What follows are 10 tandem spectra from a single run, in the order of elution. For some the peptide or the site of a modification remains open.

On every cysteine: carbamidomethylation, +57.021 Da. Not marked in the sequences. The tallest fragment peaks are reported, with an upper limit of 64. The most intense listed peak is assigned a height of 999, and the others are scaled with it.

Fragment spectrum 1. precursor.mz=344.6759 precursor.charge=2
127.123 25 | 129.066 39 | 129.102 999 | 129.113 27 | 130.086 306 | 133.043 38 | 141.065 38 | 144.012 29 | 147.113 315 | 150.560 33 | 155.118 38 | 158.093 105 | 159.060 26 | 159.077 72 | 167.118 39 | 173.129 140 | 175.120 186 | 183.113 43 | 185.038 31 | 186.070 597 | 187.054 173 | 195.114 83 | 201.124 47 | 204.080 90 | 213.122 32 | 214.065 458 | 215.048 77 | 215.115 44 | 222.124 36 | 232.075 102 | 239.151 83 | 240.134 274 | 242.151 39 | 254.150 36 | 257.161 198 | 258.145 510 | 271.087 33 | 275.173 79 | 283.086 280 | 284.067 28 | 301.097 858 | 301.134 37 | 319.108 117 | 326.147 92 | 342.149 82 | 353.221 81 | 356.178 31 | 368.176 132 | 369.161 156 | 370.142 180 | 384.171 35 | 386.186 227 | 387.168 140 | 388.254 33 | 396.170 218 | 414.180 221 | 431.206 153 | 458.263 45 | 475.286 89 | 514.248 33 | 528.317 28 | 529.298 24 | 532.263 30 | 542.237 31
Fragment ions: 147.113 = y1; 275.173 = y3; 388.254 = y4; 141.065 = b2; 301.097 = b3; 414.180 = b4; 542.237 = b6; 129.102 = y1-H2O; 130.086 = y1-NH3; 201.124 = y2-NH3; 257.161 = y3-H2O; 258.145 = y3-NH3; 283.086 = b3-H2O; 396.170 = b4-H2O; 386.186 = a4; 242.151 = int IGA; 133.043 = imm C(cam)
Best candidate: T(-h2o)GCIGAK, weak, 45%; or another sequence or form, weak, 55%

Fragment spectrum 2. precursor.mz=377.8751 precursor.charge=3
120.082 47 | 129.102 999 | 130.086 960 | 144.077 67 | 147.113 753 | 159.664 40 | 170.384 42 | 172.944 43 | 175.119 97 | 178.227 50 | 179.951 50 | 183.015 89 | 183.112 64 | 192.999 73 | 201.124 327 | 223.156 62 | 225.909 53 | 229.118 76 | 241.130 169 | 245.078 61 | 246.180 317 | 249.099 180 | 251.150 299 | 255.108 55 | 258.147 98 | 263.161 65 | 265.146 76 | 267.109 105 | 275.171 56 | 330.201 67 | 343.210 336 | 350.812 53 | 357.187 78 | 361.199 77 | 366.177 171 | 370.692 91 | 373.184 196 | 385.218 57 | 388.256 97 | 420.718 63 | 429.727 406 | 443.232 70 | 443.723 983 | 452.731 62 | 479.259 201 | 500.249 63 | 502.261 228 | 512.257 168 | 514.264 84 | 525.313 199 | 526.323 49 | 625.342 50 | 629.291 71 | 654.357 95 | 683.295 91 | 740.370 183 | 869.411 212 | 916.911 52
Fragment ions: 147.113 = y1; 246.180 = y2; 373.184 = b3; 265.146 = b4²⁺; 443.723 = b7²⁺; 129.102 = y1-H2O; 130.086 = y1-NH3; 241.130 = b2-NH3; 512.257 = b4-NH3; 625.342 = b5-NH3; 740.370 = b6-NH3; 370.692 = b6-NH3²⁺; 869.411 = b7-NH3; 201.124 = int LD-CO; 229.118 = int LD; 245.078 = int DE; 385.218 = int DRL; 500.249 = int DRLD; 514.264 = int RLDE
Best candidate: TRDRLDEVK, strong, 85%; or another sequence or form, very weak, 15%
Share of listed intensity explained: 59%
Backbone bonds with an ion: 4 of 8

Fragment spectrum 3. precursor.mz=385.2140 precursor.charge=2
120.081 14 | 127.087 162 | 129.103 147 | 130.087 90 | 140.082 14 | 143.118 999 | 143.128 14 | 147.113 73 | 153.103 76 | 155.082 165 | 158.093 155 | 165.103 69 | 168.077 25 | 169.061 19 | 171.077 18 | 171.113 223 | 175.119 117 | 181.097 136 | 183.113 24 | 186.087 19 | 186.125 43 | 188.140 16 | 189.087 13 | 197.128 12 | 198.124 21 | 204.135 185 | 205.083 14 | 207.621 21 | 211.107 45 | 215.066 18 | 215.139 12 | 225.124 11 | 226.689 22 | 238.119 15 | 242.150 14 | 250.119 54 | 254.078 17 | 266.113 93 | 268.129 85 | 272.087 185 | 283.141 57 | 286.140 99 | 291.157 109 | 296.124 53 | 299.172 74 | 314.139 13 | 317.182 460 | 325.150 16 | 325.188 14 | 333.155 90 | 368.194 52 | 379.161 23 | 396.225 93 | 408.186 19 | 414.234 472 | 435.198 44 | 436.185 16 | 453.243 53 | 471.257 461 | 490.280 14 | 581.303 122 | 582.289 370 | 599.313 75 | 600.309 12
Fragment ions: 147.113 = y1; 204.135 = y2; 317.182 = y3; 414.234 = y4; 207.621 = y4²⁺; 471.257 = y5; 599.313 = y6; 171.113 = b2; 299.172 = b3; 453.243 = b5; 129.103 = y1-H2O; 130.087 = y1-NH3; 186.125 = y2-H2O; 396.225 = y4-H2O; 582.289 = y6-NH3; 153.103 = b2-H2O; 143.118 = a2; 127.087 = int GP-CO; 155.082 = int GP; 158.093 = int QG-CO; 171.077 = int P(ox)G; 183.113 = int PP(ox)-CO; 186.087 = int QG; 211.107 = int PP(ox); 242.150 = int LQ; 268.129 = int GPP(ox); 283.141 = int QGP; 325.150 = int GPP(ox)G
Best candidate: GLQGPP(ox)GK, strong, 90%
Share of listed intensity explained: 75%
Backbone bonds with an ion: 6 of 7

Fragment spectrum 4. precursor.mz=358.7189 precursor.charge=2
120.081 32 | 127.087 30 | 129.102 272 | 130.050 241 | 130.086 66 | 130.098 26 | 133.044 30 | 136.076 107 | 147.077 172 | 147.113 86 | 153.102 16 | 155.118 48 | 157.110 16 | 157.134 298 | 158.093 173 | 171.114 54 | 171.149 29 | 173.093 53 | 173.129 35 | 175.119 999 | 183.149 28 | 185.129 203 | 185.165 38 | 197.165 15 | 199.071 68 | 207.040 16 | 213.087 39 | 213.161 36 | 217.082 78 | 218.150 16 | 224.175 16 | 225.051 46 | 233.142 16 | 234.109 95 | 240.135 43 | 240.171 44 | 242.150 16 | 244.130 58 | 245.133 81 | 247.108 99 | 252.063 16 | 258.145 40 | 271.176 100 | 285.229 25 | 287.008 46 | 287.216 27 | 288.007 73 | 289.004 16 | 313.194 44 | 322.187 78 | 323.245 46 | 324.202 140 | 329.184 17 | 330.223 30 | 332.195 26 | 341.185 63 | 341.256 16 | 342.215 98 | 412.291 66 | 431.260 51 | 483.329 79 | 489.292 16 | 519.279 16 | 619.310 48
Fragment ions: 147.077 = y1; 234.109 = y2; 341.256 = b3; 412.291 = b4; 483.329 = b5; 130.050 = y1-NH3; 217.082 = y2-NH3; 224.175 = b2-H2O; 323.245 = b3-H2O
Best candidate: KLVAASQ, strong, 90%
Share of listed intensity explained: 16%
Backbone bonds with an ion: 4 of 6

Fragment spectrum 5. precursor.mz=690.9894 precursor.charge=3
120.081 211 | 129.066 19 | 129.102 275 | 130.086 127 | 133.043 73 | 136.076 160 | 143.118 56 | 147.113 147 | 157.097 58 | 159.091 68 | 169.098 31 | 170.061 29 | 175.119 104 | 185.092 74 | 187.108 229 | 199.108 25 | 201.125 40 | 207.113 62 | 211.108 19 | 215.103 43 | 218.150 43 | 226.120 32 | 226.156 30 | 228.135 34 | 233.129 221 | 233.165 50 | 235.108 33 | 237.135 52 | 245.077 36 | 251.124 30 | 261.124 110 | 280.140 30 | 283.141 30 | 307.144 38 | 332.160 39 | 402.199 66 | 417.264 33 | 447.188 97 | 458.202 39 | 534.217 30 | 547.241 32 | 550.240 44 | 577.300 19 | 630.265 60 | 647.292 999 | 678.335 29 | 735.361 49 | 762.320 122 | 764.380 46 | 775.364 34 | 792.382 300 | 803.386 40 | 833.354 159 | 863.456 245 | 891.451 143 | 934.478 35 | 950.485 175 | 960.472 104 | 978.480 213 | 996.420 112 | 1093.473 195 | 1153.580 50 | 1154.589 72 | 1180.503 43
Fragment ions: 175.119 = y1; 550.240 = y4; 647.292 = y5; 762.320 = y6; 833.354 = y7; 996.420 = y8; 1093.473 = y9; 547.241 = y9²⁺; 1180.503 = y10; 417.264 = b3; 678.335 = b5; 735.361 = b6; 792.382 = b7; 891.451 = b8; 978.480 = b9; 630.265 = y5-NH3; 960.472 = b9-H2O; 863.456 = a8; 950.485 = a9; 129.102 = int GV-CO; 157.097 = int GV; 169.098 = int VS-H2O; 185.092 = int SP; 187.108 = int VS; 207.113 = int YA-CO; 233.129 = int PY-CO; 235.108 = int YA; 261.124 = int PY; 332.160 = int PYA; 447.188 = int PYAD; 120.081 = imm F; 133.043 = imm C(cam); 136.076 = imm Y
Best candidate: RFLCTGGVSPYADPNTCR, very strong, 99%
Share of listed intensity explained: 77%
Backbone bonds with an ion: 12 of 17

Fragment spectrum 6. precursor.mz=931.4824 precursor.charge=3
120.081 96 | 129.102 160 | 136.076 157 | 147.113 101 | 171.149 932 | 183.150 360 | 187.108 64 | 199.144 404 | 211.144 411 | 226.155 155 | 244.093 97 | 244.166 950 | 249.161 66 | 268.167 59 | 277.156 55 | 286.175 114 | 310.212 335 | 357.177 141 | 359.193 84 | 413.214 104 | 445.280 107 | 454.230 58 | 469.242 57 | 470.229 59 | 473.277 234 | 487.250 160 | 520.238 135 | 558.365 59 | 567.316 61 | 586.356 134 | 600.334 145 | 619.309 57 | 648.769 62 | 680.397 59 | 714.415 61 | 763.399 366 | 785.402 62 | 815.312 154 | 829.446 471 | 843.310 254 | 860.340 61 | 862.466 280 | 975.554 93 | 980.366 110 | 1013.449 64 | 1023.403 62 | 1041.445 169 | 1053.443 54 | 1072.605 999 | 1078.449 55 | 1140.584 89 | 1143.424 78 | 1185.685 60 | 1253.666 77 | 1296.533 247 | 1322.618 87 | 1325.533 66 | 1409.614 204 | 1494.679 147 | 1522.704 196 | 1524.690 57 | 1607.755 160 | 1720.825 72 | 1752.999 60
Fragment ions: 147.113 = y1; 244.166 = y2; 359.193 = y3; 487.250 = y4; 600.334 = y5; 763.399 = y6; 862.466 = y7; 975.554 = y8; 1072.605 = y9; 1185.685 = y10; 714.415 = y12²⁺; 199.144 = b2; 286.175 = b3; 1041.445 = b9; 1494.679 = b13; 1607.755 = b14; 1720.825 = b15; 129.102 = y1-H2O; 226.155 = y2-H2O; 469.242 = y4-H2O; 470.229 = y4-NH3; 268.167 = b3-H2O; 171.149 = a2; 1013.449 = a9; 183.150 = int PL-CO; 187.108 = int VS; 211.144 = int PL; 244.093 = int EN; 249.161 = int YI-CO; 277.156 = int YI; 310.212 = int PLV; 357.177 = int LNE; 454.230 = int PLNE; 473.277 = int PLVY; 520.238 = int YIQD; 567.316 = int PLNEL; 680.397 = int PLNELI; 120.081 = imm F; 136.076 = imm Y
Best candidate: VVSMD(-h2o)ENFHPLNELIPLVYIQDPK, weak, 55%; or VVSMDE(-h2o)NFHPLNELIPLVYIQDPK, very weak, 25%; or another sequence or form, very weak, 20%

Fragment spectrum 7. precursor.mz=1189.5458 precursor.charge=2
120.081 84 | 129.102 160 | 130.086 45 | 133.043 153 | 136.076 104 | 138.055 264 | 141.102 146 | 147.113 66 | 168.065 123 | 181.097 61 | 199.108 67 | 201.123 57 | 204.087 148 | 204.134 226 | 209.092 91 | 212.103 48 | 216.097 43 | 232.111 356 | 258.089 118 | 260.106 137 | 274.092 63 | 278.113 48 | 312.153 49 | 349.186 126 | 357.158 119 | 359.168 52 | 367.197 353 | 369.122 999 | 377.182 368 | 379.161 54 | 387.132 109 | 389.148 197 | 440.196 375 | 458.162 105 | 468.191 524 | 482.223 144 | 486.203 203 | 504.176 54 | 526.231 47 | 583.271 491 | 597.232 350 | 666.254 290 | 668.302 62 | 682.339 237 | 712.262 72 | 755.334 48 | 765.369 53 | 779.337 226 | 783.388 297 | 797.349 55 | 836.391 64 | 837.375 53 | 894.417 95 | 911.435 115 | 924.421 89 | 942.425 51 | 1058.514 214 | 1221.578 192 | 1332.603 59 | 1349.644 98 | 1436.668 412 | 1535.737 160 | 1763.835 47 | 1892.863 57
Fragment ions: 147.113 = y1; 204.134 = y2; 367.197 = y3; 482.223 = y4; 583.271 = y5; 682.339 = y6; 783.388 = y7; 1058.514 = y9; 1221.578 = y10; 1349.644 = y11; 1436.668 = y12; 1535.737 = y13; 1763.835 = y15; 387.132 = b3; 486.203 = b4; 942.425 = b8; 129.102 = y1-H2O; 130.086 = y1-NH3; 349.186 = y3-H2O; 894.417 = y8-NH3; 1332.603 = y11-NH3; 209.092 = b2-H2O; 369.122 = b3-H2O; 468.191 = b4-H2O; 597.232 = b5-H2O; 712.262 = b6-H2O; 924.421 = b8-H2O; 199.108 = a2; 201.123 = int TV; 216.097 = int SQ; 232.111 = int CV-CO; 258.089 = int PC; 260.106 = int CV; 357.158 = int PCV; 359.168 = int FQT-H2O; 377.182 = int FQT; 379.161 = int SQY; 389.148 = int CVE; 504.176 = int CVES(fo); 526.231 = int SQYF; 120.081 = imm F; 133.043 = imm C(cam); 136.076 = imm Y
Best candidate: EPCVES(fo)LVSQYFQTVTDYGK, strong, 90%
Share of listed intensity explained: 76%
Backbone bonds with an ion: 15 of 19

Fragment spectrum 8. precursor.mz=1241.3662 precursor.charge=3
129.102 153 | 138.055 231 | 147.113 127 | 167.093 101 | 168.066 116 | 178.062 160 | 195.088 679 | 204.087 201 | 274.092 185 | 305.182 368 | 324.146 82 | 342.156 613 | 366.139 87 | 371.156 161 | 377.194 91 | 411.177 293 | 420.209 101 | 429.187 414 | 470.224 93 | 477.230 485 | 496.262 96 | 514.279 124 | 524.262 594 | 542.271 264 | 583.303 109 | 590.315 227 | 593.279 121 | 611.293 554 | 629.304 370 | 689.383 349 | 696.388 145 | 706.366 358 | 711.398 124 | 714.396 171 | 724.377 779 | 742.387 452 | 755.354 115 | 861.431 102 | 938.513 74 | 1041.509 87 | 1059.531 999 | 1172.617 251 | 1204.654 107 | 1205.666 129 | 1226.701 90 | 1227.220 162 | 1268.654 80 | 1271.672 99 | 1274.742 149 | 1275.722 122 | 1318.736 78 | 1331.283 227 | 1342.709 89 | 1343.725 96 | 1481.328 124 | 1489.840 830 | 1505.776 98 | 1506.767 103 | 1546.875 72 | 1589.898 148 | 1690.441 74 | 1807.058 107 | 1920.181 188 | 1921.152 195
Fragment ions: 147.113 = y1; 305.182 = y3; 420.209 = y4; 477.230 = y5; 590.315 = y6; 689.383 = y7; 861.431 = y9; 1059.531 = y11; 1172.617 = y12; 1271.672 = y13; 1342.709 = y14; 1505.776 = y15; 1226.701 = y24²⁺; 1489.840 = y29²⁺; 1589.898 = y31²⁺; 195.088 = b2; 342.156 = b3; 429.187 = b4; 542.271 = b5; 629.304 = b6; 742.387 = b7; 938.513 = b9; 1268.654 = b12; 1274.742 = b24²⁺; 1331.283 = b25²⁺; 129.102 = y1-H2O; 1041.509 = y11-H2O; 1275.722 = y25-NH3²⁺; 1318.736 = y26-H2O²⁺; 1481.328 = y29-NH3²⁺; 324.146 = b3-H2O; 411.177 = b4-H2O; 524.262 = b5-H2O; 611.293 = b6-H2O; 724.377 = b7-H2O; 167.093 = a2; 514.279 = a5; 714.396 = a7; 371.156 = int PTGD; 470.224 = int PTGDV; 1506.767 = y15+i
Best candidate: GHFSISIPVKSDIAPVARLLIYAVLPTGDVIGDSAK isolated at M+2, very strong, 99%
Share of listed intensity explained: 78%
Backbone bonds with an ion: 20 of 35

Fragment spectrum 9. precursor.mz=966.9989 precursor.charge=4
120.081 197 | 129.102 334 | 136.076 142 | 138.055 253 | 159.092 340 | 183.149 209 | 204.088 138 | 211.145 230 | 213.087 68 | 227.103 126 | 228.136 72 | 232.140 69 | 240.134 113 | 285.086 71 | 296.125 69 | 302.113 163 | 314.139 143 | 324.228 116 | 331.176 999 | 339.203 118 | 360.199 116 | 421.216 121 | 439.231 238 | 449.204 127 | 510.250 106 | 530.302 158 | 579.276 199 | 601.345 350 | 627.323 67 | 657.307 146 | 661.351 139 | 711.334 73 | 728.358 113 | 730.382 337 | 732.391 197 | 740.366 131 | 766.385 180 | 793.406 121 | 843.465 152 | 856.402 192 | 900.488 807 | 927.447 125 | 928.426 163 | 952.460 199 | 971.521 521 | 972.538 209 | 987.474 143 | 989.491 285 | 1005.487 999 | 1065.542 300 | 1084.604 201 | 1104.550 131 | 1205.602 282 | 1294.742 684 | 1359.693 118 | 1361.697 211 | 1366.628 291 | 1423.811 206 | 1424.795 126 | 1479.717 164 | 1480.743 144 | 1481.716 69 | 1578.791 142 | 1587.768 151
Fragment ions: 579.276 = y4; 793.406 = y6; 1005.487 = y8; 1104.550 = y9; 1205.602 = y10; 1361.697 = y12; 439.231 = b3; 766.385 = b6; 952.460 = b7; 1065.542 = b8; 1366.628 = b10; 1479.717 = b11; 740.366 = b11²⁺; 1578.791 = b12; 989.491 = b16²⁺; 129.102 = y1-H2O; 331.176 = y2-H2O; 987.474 = y8-H2O; 421.216 = b3-H2O; 657.307 = int PDTITE; 120.081 = imm F; 136.076 = imm Y; 159.092 = imm W
Best candidate: KYFPETWIWDLVVVNSAGVAEVGVTVPDTITEW(ox)K, weak, 40%; or another sequence or form, weak, 60%

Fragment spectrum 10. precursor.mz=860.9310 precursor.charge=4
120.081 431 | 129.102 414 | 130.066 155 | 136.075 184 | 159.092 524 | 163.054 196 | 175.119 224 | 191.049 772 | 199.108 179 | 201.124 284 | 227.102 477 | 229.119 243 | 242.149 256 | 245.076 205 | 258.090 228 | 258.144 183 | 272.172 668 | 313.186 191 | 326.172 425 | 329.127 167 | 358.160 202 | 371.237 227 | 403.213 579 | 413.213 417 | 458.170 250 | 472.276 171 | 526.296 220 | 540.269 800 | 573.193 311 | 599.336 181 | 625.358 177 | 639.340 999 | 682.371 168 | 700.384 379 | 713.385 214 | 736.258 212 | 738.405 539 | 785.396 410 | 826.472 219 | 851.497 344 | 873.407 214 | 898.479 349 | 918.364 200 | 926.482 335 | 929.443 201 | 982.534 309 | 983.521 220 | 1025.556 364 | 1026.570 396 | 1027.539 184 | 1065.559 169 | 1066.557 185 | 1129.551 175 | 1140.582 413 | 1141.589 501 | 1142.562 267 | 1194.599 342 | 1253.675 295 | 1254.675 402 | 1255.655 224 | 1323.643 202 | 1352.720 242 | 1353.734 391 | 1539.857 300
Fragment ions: 175.119 = y1; 272.172 = y2; 403.213 = y3; 540.269 = y4; 639.340 = y5; 738.405 = y6; 851.497 = y7; 982.534 = y8; 1129.551 = y9; 929.443 = y15²⁺; 229.119 = b2; 599.336 = b5; 700.384 = b6; 926.482 = b8; 1025.556 = b9; 682.371 = b6-H2O; 201.124 = a2; 326.172 = int PEV; 358.160 = int LDE; 472.276 = int KELT; 159.092 = imm W
Best candidate: VEKELTPEVLQEWLDELEEM(ox)MLVVHMPR isolated at M+2, strong, 90%; or VEKELTPEVLQEWLDELEEMM(ox)LVVHMPR isolated at M+2, very weak, 5%
Share of listed intensity explained: 40%
Backbone bonds with an ion: 15 of 27

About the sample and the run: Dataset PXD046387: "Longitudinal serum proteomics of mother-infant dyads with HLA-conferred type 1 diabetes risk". Taxonomy: Homo sapiens. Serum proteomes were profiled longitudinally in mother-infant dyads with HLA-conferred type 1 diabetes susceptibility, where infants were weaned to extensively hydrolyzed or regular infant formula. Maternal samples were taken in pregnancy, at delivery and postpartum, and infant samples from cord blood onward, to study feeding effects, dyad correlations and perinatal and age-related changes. The sample: material: serum; clinical group: HLA-conferred type 1 diabetes risk. Cleaved with trypsin. Setup: Q Exactive HF, HCD.